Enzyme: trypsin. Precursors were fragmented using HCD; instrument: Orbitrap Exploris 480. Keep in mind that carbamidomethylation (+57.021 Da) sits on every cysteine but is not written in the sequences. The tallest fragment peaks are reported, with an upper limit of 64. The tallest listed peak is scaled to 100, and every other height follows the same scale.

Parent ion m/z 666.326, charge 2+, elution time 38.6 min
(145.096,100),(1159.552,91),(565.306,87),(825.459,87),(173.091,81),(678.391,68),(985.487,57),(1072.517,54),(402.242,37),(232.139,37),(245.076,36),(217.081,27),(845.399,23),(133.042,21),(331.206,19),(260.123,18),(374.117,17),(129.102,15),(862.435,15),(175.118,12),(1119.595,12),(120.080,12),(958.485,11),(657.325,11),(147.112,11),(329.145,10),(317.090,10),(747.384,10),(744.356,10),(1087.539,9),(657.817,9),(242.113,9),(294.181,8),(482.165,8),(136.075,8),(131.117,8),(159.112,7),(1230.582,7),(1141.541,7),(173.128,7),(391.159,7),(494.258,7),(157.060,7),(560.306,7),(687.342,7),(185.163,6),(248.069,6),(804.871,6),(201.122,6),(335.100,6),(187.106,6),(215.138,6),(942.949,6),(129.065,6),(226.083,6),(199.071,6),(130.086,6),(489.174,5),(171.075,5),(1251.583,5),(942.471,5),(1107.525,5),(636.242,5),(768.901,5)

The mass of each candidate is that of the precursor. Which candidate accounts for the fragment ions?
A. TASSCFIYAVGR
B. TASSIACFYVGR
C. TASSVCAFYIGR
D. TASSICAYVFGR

Result: A, TASSCFIYAVGR.

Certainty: 99%
Peak labels:
  175.118 y1
  232.139 y2
  331.206 y3
  402.242 y4
  565.306 y5
  678.391 y6
  825.459 y7
  985.487 y8
  1072.517 y9
  1159.552 y10
  1230.582 y11
  173.091 b2
  260.123 b3
  1141.541 y10-H2O
  242.113 b3-H2O
  329.145 b4-H2O
  489.174 b5-H2O
  636.242 b6-H2O
  145.096 a2
  248.069 int. SC
  317.090 int. SSC-H2O
  335.100 int. SSC
  482.165 int. SSCF
  120.080 imm. F
  133.042 imm. C(cam)
  136.075 imm. Y